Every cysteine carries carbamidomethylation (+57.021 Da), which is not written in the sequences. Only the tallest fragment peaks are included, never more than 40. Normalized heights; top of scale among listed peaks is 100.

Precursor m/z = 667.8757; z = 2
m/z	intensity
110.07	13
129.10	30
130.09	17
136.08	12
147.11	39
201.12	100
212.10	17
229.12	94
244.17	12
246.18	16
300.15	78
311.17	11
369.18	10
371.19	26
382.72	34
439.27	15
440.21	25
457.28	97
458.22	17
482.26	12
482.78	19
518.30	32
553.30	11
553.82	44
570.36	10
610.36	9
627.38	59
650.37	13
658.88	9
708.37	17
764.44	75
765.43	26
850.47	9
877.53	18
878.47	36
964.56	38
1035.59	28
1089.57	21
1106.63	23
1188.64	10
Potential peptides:
1. DLAASIHGLPNVK	0.99
PTMs: none; Monoisotopic mass: 1333.7354 Da; Precursor error: +1.1 ppm; Bonds covered: 11 of 12; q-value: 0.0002; Source protein: Isocitrate dehydrogenase [NADP] (PSYICH_LOCUS5210, A0A9P0CM69); Position in protein: 407-419; Species: Psylliodes chrysocephalus; Observed mass: 1333.737 Da; Order not fixed by the main ion series: P10-N11
Explained peaks: 147.11 y1, 246.18 y2, 457.28 y4, 570.36 y5, 627.38 y6, 764.44 y7, 382.72 y7^2+, 877.53 y8, 439.27 y8^2+, 964.56 y9, 482.78 y9^2+, 1035.59 y10, 518.30 y10^2+, 1106.63 y11, 553.82 y11^2+, 610.36 y12^2+, 229.12 b2, 300.15 b3, 371.19 b4, 458.22 b5, 708.37 b7, 878.47 b9, 1089.57 b11, 1188.64 b12, 129.10 y1-H2O, 130.09 y1-NH3, 553.30 b6-H2O, 201.12 a2, 850.47 a9, 658.88 p-H2O^2+, 212.10 int PN, 311.17 int PNV, 110.07 imm. H

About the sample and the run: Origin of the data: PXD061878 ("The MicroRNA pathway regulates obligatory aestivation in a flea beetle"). Taxon: Psylliodes chrysocephalus. Experimental condition: material: whole body, adult females (pool of 4). The peptides come from proteins digested with trypsin. Instrument = Q Exactive; fragmentation = HCD.